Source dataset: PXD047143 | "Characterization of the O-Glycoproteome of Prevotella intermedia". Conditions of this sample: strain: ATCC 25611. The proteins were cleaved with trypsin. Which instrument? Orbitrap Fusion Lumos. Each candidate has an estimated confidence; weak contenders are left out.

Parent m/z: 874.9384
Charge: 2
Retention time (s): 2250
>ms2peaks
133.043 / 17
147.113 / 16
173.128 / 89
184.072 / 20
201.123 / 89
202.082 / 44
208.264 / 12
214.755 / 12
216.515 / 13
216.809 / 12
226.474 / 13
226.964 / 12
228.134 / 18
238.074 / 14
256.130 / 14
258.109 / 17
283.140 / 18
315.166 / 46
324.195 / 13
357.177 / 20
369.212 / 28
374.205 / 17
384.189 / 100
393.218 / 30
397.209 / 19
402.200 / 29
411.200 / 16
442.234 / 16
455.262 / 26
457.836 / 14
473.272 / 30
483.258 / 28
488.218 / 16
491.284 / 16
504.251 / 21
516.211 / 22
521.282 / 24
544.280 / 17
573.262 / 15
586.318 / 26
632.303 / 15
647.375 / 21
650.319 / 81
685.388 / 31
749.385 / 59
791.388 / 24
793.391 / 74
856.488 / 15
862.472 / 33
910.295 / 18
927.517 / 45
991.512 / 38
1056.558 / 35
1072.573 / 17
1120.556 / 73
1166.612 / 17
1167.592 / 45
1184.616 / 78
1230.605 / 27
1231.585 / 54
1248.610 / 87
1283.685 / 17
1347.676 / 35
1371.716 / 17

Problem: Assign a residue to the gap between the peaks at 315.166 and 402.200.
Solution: Gap: 87.034 | Match: serine (S) | Residue mass: 87.032

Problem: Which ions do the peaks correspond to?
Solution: 384.189 b4-H2O; 173.128 a2; 201.123 b2; 1248.610 y10; 650.319 y5; 1184.616 y10-CH4SO; 1120.556 y9; 749.385 y6; 1231.585 y10-NH3; 315.166 b3; 927.517 y8-CH4SO; 202.082 internal-NS; 991.512 y8; 1347.676 y11; 1056.558 y9-CH4SO; 862.472 y7; 685.388 y6-CH4SO; 393.218 y3; 402.200 b4; 483.258 b5-H2O; 1230.605 y10-H2O; 586.318 y5-CH4SO; 504.251 y4-NH3; 357.177 internal-VQE; 184.072 internal-NS-H2O; 228.134 internal-LN; 258.109 internal-QE; 1283.685 y11-CH4SO; 374.205 a4; 147.113 y1; 632.303 y5-H2O

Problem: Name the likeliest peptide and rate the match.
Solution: SLNSVQEELVEQM(ox)VK
Confidence: 99%

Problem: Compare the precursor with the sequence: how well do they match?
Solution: -2.3 ppm, based on a calculated m/z of 874.9404.

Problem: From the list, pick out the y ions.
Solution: y1, y3, y5, y6, y7, y8, y9, y10 and y11.

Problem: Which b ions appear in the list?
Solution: b2, b3 and b4.